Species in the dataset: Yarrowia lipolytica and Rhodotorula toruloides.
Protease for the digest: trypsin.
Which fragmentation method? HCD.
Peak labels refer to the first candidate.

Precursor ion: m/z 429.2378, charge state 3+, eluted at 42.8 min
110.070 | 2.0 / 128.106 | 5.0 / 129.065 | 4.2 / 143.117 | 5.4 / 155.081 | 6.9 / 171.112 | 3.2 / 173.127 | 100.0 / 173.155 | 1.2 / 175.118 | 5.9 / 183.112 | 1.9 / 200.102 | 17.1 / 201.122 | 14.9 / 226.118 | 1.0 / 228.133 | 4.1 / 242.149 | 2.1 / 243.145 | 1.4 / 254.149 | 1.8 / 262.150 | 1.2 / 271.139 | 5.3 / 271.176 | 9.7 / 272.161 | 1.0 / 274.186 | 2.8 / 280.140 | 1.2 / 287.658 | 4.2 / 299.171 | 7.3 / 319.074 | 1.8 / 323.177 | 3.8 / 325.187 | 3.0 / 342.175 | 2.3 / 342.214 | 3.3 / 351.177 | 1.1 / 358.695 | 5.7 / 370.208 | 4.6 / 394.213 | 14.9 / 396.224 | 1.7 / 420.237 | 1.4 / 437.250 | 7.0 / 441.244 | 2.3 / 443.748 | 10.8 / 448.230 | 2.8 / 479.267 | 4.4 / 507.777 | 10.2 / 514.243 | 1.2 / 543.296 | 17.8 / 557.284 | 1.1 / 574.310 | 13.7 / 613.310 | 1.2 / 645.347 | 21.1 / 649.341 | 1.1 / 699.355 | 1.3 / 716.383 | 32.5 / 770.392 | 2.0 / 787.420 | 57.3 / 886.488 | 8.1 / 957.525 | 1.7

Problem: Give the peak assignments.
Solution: 175.118 [y1]; 274.186 [y2]; 437.250 [y3]; 574.310 [y4]; 287.658 [y4++]; 645.347 [y5]; 323.177 [y5++]; 716.383 [y6]; 358.695 [y6++]; 787.420 [y7]; 394.213 [y7++]; 886.488 [y8]; 443.748 [y8++]; 957.525 [y9]; 479.267 [y9++]; 507.777 [y10++]; 543.296 [y11++]; 201.122 [b2]; 272.161 [b3]; 557.284 [y4-NH3]; 699.355 [y6-NH3]; 770.392 [y7-NH3]; 183.112 [b2-H2O]; 254.149 [b3-H2O]; 173.127 [a2]; 129.065 [AG internal]; 143.117 [AV-CO internal]; 171.112 [AV internal]; 200.102 [AGA internal]; 228.133 [GAV internal]; 242.149 [IAG internal]; 280.140 [AAH internal]; 299.171 [AGAV internal]; 351.177 [AAAH internal]; 110.070 [imm. H]

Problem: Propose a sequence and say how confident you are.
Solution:
- SIAGAVAAAHYVR, probability 0.99

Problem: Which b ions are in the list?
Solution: b2 and b3.

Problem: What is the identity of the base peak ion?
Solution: m/z 173.127 = a2; the first 2 residues (SI), charge 1+, minus CO.

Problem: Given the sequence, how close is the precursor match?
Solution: Since the calculated m/z is 429.2386, the error works out to -1.8 ppm.

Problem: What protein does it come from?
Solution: fructose-bisphosphate aldolase (FGENESH: predicted gene_7.294, A0A0K3CGG0, Rhodotorula toruloides), residues 428 to 440 (other genes whose proteins hold it: 2).